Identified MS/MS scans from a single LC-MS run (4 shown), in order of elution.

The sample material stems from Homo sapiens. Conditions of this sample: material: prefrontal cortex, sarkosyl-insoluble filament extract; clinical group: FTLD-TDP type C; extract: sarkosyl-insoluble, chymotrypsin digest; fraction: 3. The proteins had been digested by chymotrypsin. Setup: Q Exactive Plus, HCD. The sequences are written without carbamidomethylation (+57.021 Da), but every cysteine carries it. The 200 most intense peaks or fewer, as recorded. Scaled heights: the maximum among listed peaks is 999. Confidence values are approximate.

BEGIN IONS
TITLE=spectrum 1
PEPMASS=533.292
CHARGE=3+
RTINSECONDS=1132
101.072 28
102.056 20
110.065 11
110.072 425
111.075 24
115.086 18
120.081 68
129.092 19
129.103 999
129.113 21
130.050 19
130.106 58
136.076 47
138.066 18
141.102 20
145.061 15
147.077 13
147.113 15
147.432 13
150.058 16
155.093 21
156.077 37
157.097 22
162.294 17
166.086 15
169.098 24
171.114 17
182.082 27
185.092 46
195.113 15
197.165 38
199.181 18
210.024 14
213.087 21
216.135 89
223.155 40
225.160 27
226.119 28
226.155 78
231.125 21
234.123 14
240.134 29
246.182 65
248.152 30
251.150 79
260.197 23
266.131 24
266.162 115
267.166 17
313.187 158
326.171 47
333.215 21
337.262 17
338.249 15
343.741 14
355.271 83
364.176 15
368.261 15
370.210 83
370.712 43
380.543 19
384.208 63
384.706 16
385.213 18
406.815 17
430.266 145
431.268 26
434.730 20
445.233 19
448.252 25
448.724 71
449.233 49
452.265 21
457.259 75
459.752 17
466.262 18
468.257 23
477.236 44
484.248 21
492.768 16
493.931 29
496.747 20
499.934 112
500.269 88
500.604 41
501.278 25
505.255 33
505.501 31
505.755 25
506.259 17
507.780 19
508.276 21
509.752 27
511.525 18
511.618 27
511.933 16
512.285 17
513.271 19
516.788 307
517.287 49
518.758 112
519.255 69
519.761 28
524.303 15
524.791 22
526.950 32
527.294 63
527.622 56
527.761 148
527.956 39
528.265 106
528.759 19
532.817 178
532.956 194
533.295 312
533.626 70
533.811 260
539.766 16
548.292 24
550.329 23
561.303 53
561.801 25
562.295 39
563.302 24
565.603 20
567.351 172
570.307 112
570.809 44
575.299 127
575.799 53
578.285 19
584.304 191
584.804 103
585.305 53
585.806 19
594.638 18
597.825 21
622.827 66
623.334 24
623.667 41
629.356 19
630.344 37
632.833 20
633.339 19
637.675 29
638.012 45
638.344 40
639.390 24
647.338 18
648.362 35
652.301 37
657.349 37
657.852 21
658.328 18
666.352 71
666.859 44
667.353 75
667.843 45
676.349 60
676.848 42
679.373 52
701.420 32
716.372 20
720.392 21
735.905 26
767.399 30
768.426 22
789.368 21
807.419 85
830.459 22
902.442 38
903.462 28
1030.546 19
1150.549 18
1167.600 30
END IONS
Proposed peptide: HKHLGGHEGTIPSKV via the M+1 peak [very strong, 99%]
Modified residues: none
Theoretical neutral mass: 1595.8532 Da
Observed mass: 1596.854 Da (M+1 peak)
Residues the ladder does not order: H1-K2, L4-G6, K14-V15
Marked peaks:
246.182	y2 +KV
333.215	y3 +S
430.266	y4 +P
701.420	y7 +GTI
830.459	y8 +E
597.825	y12^2+
666.352	y13^2+ +H
266.162	b2 +HK
630.344	b6
767.399	b7 +H
384.208	b7^2+
448.724	b8^2+ +E
477.236	b9^2+ +G
527.761	b10^2+ +T
1167.600	b11 +I
584.304	b11^2+
632.833	b12^2+ +P
676.349	b13^2+ +S
657.349	y13-18^2+
248.152	b2-18
518.758	b10-18^2+
575.299	b11-18^2+
667.353	b13-18^2+
667.843	b13-17^2+
526.950	parent-18^3+
532.956	parent^3+
313.187	internal-PSK
102.056	Imm-E
110.072	Imm-H
111.075	Imm-H 13C
267.166	b2 13C
431.268	y4 13C
519.255	b10-18^2+ 13C
519.761	b10-18^2+ 13C2
528.265	b10^2+ 13C
533.295	parent^3+ 13C
533.626	parent^3+ 13C2
575.799	b11-18^2+ 13C
584.804	b11^2+ 13C
585.305	b11^2+ 13C2
585.806	b11^2+ 13C3
633.339	b12^2+ 13C
657.852	y13-18^2+ 13C
666.859	y13^2+ 13C
676.848	b13^2+ 13C

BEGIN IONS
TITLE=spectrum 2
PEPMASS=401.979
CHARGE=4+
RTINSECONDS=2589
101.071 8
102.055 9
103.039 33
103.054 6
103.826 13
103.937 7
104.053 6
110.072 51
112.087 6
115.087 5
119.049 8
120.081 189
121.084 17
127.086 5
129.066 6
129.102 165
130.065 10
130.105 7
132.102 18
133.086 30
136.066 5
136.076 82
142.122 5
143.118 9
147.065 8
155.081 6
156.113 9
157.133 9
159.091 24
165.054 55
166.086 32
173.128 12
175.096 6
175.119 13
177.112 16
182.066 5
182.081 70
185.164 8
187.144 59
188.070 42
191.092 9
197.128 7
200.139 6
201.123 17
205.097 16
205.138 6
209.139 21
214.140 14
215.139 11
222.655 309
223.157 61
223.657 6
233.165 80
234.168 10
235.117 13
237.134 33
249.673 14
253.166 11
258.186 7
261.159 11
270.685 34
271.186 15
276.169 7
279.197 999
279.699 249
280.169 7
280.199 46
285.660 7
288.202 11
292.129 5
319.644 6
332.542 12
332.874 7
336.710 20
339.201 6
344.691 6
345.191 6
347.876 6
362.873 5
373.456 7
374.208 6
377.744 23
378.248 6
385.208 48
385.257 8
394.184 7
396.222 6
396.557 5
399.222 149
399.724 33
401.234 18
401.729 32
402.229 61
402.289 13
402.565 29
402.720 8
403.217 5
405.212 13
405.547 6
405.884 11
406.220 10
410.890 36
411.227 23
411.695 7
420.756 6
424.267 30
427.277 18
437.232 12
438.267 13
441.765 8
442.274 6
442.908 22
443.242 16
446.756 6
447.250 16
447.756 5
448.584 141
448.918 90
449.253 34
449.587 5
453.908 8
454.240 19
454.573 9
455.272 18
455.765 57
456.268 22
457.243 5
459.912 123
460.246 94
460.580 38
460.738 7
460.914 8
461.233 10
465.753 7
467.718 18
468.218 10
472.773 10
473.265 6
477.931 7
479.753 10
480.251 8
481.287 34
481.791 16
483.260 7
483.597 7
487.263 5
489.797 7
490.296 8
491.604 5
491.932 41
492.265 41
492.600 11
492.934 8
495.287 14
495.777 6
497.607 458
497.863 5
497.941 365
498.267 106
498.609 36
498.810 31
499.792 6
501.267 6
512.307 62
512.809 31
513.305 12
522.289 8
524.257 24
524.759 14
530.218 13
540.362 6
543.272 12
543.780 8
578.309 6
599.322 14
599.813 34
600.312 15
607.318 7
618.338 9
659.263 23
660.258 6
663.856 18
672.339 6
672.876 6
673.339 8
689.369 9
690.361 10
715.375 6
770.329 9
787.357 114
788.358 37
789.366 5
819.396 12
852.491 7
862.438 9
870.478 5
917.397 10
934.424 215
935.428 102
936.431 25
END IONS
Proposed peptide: IFKEREEDLRRL via the M+1 peak [very strong, 99%]
Modified residues: none
Theoretical neutral mass: 1602.8842 Da
Observed mass: 1603.887 Da (M+1 peak)
Residues the ladder does not order: none
Marked peaks:
132.102	y1 +L
288.202	y2 +R
222.655	y3^2+ +R
279.197	y4^2+ +L
336.710	y5^2+ +D
465.753	y7^2+ +EE
362.873	y8^3+ +R
405.884	y9^3+ +E
448.584	y10^3+ +K
497.607	y11^3+ +F
373.456	y11^4+
261.159	b2 +IF
524.257	b8^2+
491.604	b11^3+ +LRR
427.277	y3-17
214.140	y3-17^2+
540.362	y4-17
270.685	y4-17^2+
457.243	y7-17^2+
599.322	y9-18^2+
599.813	y9-17^2+
663.856	y10-17^2+
501.267	b4-17
233.165	a2
401.729	parent^4+
276.169	internal-FK
405.212	internal-FKE
530.218	internal-REED
102.055	Imm-E
112.087	Imm-R-17
120.081	Imm-F
121.084	Imm-F 13C
223.157	y3^2+ 13C
223.657	y3^2+ 13C2
234.168	a2 13C
271.186	y4-17^2+ 13C
279.699	y4^2+ 13C
280.199	y4^2+ 13C2
406.220	y9^3+ 13C
448.918	y10^3+ 13C
449.253	y10^3+ 13C2
449.587	y10^3+ 13C3
497.941	y11^3+ 13C
524.759	b8^2+ 13C
600.312	y9-17^2+ 13C

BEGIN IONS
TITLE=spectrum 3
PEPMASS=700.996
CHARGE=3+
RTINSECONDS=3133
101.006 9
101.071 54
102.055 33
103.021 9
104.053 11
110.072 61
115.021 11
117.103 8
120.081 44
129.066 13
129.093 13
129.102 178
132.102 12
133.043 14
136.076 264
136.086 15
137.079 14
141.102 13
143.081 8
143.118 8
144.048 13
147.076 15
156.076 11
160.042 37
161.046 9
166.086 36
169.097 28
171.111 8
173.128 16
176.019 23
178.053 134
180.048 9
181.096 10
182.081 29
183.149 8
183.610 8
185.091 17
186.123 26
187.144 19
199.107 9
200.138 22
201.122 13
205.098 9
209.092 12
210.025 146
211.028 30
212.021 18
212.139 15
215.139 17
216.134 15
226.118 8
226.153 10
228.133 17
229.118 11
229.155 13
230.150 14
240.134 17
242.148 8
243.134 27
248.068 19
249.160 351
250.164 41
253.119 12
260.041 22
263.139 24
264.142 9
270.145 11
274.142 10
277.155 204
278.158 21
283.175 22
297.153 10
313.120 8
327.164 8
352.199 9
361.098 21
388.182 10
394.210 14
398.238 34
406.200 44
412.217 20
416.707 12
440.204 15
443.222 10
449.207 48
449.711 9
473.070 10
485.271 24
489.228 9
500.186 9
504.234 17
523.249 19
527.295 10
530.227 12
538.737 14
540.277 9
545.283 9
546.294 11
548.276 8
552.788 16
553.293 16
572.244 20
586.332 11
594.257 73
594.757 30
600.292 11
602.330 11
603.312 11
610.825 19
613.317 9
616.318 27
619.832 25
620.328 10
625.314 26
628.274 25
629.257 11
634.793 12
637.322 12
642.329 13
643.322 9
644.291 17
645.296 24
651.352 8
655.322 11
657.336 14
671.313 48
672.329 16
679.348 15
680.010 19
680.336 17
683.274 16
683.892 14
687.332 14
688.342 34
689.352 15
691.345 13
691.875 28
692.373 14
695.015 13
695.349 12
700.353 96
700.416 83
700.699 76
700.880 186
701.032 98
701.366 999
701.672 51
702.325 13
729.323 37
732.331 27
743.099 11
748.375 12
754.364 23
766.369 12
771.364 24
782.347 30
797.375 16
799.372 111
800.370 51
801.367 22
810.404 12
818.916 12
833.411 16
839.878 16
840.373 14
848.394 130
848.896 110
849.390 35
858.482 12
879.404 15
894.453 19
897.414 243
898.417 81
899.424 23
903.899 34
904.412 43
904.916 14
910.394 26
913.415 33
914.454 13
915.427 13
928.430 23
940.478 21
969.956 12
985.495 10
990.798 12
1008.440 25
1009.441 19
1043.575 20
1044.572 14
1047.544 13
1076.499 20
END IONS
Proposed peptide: YLEPGKECVQPATKSCSF [strong, 90%]
Modified residues: only the fixed ones
Theoretical neutral mass: 2099.9656 Da
Observed mass: 2099.966 Da
Residues the ladder does not order: Y1-L2, P4-G5, K6-C8, P11-A12, S15-C16
Marked peaks:
166.086	y1 +F
253.119	y2 +S
500.186	y4 +SC
628.274	y5 +K
729.323	y6 +T
897.414	y8 +PA
449.207	y8^2+
771.364	y13^2+
848.394	y15^2+ +PG
277.155	b2 +YL
406.200	b3 +E
489.228	b8^2+
1076.499	b9 +V
782.347	y7-18
879.404	y8-18
440.204	y8-18^2+
1008.440	y9-17
504.234	y9-18^2+
839.878	y15-17^2+
904.412	y16-17^2+
388.182	b3-18
249.160	a2
141.102	internal-PA-28
169.097	internal-PA
186.123	internal-GK
200.138	internal-VQ-28
212.139	internal-TK-18
215.139	internal-LE-28
216.134	internal-KS
226.118	internal-QP
228.133	internal-VQ
230.150	internal-TK
243.134	internal-LE
248.068	internal-SC
270.145	internal-PAT
283.175	internal-PGK
297.153	internal-QPA
398.238	internal-PATK
412.217	internal-EPGK
485.271	internal-PATKS
671.313	internal-PGKECV
101.071	Imm-Q
102.055	Imm-E
120.081	Imm-F
133.043	Imm-C(cam)
136.076	Imm-Y
137.079	Imm-Y 13C
250.164	a2 13C
278.158	b2 13C
449.711	y8^2+ 13C
840.373	y15-17^2+ 13C
848.896	y15^2+ 13C
849.390	y15^2+ 13C2
898.417	y8 13C
899.424	y8 13C2
904.916	y16-17^2+ 13C
1009.441	y9-17 13C

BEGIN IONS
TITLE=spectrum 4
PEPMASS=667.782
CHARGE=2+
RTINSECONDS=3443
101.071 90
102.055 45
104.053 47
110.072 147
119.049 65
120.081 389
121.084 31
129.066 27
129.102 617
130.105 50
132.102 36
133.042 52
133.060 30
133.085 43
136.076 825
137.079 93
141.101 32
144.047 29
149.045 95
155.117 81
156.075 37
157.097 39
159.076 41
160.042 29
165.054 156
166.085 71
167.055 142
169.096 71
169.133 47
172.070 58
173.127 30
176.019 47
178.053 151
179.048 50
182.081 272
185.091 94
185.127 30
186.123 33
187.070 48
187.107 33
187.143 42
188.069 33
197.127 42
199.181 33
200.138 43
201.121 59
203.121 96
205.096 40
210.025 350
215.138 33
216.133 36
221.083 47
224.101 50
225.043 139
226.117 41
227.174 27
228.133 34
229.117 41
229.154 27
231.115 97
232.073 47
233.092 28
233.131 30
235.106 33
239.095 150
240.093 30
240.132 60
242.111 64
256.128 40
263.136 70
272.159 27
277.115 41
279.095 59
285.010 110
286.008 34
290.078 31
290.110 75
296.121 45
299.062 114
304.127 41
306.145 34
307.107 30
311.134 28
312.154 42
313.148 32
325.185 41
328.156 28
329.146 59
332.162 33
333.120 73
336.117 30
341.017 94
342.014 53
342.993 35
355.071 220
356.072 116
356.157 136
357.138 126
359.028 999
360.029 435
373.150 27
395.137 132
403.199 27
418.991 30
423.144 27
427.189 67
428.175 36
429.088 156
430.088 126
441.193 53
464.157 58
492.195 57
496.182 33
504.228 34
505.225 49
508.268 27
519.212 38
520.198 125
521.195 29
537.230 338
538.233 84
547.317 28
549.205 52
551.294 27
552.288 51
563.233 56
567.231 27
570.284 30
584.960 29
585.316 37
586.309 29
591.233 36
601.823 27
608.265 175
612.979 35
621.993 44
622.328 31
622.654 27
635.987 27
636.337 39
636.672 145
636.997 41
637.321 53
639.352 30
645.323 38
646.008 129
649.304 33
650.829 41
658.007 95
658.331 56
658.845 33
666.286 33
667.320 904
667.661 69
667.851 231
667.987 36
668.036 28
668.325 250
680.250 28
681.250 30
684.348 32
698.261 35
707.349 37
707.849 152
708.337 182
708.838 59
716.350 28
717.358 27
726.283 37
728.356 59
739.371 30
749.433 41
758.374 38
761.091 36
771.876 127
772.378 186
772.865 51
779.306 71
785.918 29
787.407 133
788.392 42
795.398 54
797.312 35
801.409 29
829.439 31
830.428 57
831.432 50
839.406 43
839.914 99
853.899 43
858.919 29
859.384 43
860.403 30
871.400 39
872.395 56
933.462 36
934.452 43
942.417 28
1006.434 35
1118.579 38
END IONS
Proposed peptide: VMTCAYAPSGNY via the M+1 peak [strong, 95%]
Modified residues: only the fixed ones
Theoretical neutral mass: 1332.5479 Da
Observed mass: 1333.549 Da (M+1 peak)
Residues the ladder does not order: V1-M2, P8-G10
Marked peaks:
182.081	y1 +Y
296.121	y2 +N
537.230	y5 +PSG
608.265	y6 +A
231.115	b2 +VM
332.162	b3 +T
492.195	b4 +C
563.233	b5 +A
726.283	b6 +Y
279.095	y2-17
336.117	y3-17
423.144	y4-17
519.212	y5-18
520.198	y5-17
591.233	y6-17
779.306	b7-18
203.121	a2
224.101	internal-PSG-18
242.111	internal-PSG
256.128	internal-APS
306.145	internal-AYA
313.148	internal-APSG
333.120	internal-TCA
356.157	internal-PSGN
395.137	internal-CAY
403.199	internal-AYAP
496.182	internal-TCAY
104.053	Imm-M
133.042	Imm-C(cam)
136.076	Imm-Y
137.079	Imm-Y 13C
538.233	y5 13C